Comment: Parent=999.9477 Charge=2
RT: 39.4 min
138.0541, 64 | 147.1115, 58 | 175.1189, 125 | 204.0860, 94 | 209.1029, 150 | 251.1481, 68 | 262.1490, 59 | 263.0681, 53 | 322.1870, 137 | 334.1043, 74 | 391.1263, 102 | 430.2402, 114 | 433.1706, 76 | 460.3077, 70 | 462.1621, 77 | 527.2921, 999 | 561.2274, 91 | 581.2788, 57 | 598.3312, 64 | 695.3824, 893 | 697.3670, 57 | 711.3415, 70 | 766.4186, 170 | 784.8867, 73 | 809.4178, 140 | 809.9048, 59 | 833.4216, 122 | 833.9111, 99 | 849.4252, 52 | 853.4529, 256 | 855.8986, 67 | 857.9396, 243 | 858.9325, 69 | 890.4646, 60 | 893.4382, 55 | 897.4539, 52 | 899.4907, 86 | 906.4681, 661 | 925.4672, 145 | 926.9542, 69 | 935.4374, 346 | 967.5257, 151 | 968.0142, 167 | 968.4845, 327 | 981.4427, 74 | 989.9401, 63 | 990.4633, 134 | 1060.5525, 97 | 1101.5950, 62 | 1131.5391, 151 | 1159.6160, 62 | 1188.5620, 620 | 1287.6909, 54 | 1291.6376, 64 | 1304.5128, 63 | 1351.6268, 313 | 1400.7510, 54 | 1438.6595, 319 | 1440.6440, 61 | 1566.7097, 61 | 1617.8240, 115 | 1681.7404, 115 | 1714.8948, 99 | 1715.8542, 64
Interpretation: VAM(ox)DQSYGYDSAPAPPASR
Probability correct: 99%
Modifications: oxidation on M3 | Elemental formula: C85H127N23O31S | Theoretical neutral mass: 1997.8789 Da | Matched intensity: 53% | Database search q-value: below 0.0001
Fragment annotation:
138.0541, 64 <unknown> | 147.1115, 58 <unknown> | 175.1189, 125 <y1> | 204.0860, 94 <unknown> | 209.1029, 150 <unknown> | 251.1481, 68 <unknown> | 262.1490, 59 <y2> | 263.0681, 53 <internal-M(ox)D> | 322.1870, 137 <unknown> | 334.1043, 74 <internal-AM(ox)D> | 391.1263, 102 <internal-M(ox)DQ> | 430.2402, 114 <y4> | 433.1706, 76 <b4> | 460.3077, 70 <unknown> | 462.1621, 77 <internal-AM(ox)DQ> | 527.2921, 999 <y5> | 561.2274, 91 <b5> | 581.2788, 57 <unknown> | 598.3312, 64 <y6> | 695.3824, 893 <y7> | 697.3670, 57 <unknown> | 711.3415, 70 <unknown> | 766.4186, 170 <y8> | 784.8867, 73 <unknown> | 809.4178, 140 <unknown> | 809.9048, 59 <unknown> | 833.4216, 122 <unknown> | 833.9111, 99 <unknown> | 849.4252, 52 <unknown> | 853.4529, 256 <y9> | 855.8986, 67 <unknown> | 857.9396, 243 <unknown> | 858.9325, 69 <unknown> | 890.4646, 60 <unknown> | 893.4382, 55 <unknown> | 897.4539, 52 <unknown> | 899.4907, 86 <unknown> | 906.4681, 661 <unknown> | 925.4672, 145 <unknown> | 926.9542, 69 <unknown> | 935.4374, 346 <unknown> | 967.5257, 151 <unknown> | 968.0142, 167 <unknown> | 968.4845, 327 <y10> | 981.4427, 74 <unknown> | 989.9401, 63 <unknown> | 990.4633, 134 <unknown> | 1060.5525, 97 <unknown> | 1101.5950, 62 <unknown> | 1131.5391, 151 <y11> | 1159.6160, 62 <unknown> | 1188.5620, 620 <y12> | 1287.6909, 54 <unknown> | 1291.6376, 64 <unknown> | 1304.5128, 63 <b12> | 1351.6268, 313 <y13> | 1400.7510, 54 <unknown> | 1438.6595, 319 <y14> | 1440.6440, 61 <unknown> | 1566.7097, 61 <y15> | 1617.8240, 115 <unknown> | 1681.7404, 115 <y16> | 1714.8948, 99 <unknown> | 1715.8542, 64 <unknown>

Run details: Sample origin: Nasonia vitripennis. For digestion, trypsin was used. Source instrument: Q Exactive HF.